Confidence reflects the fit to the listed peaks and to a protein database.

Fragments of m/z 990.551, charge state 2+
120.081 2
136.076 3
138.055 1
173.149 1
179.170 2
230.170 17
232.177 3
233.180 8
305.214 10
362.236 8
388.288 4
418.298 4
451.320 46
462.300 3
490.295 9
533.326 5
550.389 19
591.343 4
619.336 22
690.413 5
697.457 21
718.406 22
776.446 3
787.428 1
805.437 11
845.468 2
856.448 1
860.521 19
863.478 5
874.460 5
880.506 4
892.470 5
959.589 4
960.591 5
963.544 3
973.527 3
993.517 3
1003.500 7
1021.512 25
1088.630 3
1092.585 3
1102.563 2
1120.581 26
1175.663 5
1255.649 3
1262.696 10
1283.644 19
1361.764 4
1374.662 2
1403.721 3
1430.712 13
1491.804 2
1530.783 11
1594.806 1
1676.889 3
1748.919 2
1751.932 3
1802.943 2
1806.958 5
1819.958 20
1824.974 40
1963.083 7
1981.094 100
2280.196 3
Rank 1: [TMTpro]-GQEVSSEVYFVK[TMTpro], almost certain, 99%
PTMs: a TMTpro tag on the N-terminus and a TMTpro tag on K12 | Explained intensity: 56% | Cleavages seen: 11 of 11 | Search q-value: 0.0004 | Protein's organism: Python bivittatus | Observed mass: 1979.087 Da
Annotated peaks:
120.081 2 immonium F
136.076 3 immonium Y
138.055 1 ?
173.149 1 ?
179.170 2 ?
230.170 17 ?
232.177 3 ?
233.180 8 ?
305.214 10 intact tag
362.236 8 b1
388.288 4 ?
418.298 4 ?
451.320 46 y1
462.300 3 a2
490.295 9 b2
533.326 5 ?
550.389 19 y2
591.343 4 a3
619.336 22 b3
690.413 5 a4
697.457 21 y3
718.406 22 b4
776.446 3 ?
787.428 1 b5-H2O
805.437 11 b5
845.468 2 ?
856.448 1 ?
860.521 19 y4
863.478 5 ?
874.460 5 b6-H2O
880.506 4 ?
892.470 5 b6
959.589 4 y5
960.591 5 ?
963.544 3 ?
973.527 3 ?
993.517 3 a7
1003.500 7 b7-H2O
1021.512 25 b7
1088.630 3 y6
1092.585 3 a8
1102.563 2 b8-H2O
1120.581 26 b8
1175.663 5 y7
1255.649 3 a9
1262.696 10 y8
1283.644 19 b9
1361.764 4 y9
1374.662 2 ?
1403.721 3 ?
1430.712 13 b10
1491.804 2 ?
1530.783 11 ?
1594.806 1 ?
1676.889 3 ?
1748.919 2 ?
1751.932 3 ?
1802.943 2 ?
1806.958 5 ?
1819.958 20 ?
1824.974 40 ?
1963.083 7 ?
1981.094 100 ?
2280.196 3 ?

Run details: The sample analysed here came from Python bivittatus. The sample: material: heart ventricle tissue; mixed: pooled feeding timepoints (TMT multiplex). The digest was prepared with trypsin. Measurements were performed with Q Exactive HF-X as the instrument. Multiply charged fragments may be listed at their singly charged m/z, since the data were charge-deconvoluted.